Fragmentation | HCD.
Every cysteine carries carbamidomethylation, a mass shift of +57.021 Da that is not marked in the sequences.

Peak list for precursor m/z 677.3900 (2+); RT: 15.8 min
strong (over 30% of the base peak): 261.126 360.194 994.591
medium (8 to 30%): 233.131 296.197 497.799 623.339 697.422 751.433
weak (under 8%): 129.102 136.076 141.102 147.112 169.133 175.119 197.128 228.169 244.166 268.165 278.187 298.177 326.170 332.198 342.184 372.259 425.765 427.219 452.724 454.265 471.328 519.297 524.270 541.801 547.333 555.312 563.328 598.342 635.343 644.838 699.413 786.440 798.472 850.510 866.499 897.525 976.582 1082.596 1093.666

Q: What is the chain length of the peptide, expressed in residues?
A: It has 12 residues.

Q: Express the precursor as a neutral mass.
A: 1352.765 Da [(m/z − 1.00728) × 2].

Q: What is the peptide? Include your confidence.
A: M(ox)LVPVTPEVKPK, 0.90

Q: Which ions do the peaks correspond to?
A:
129.102  y1-H2O+
147.112  y1+
197.128  b2-CH4SO+
228.169  internal-VK
233.131  a2+
244.166  y2+
261.126  b2+
296.197  b3-CH4SO+
298.177  internal-PVT
326.170  internal-PEV
332.198  a3+
342.184  b3-H2O+
360.194  b3+
372.259  y3+
427.219  internal-VTPE
454.265  internal-PEVK
471.328  y4+
497.799  y9++
524.270  internal-PVTPE
547.333  y10++
623.339  internal-PVTPEV
697.422  y6+
798.472  y7+
976.582  y9-H2O+
994.591  y9+
1093.666  y10+

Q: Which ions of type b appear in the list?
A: b2 and b3.

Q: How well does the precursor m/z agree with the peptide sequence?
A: Referenced to the computed m/z of 677.3942, the error is -6.1 ppm.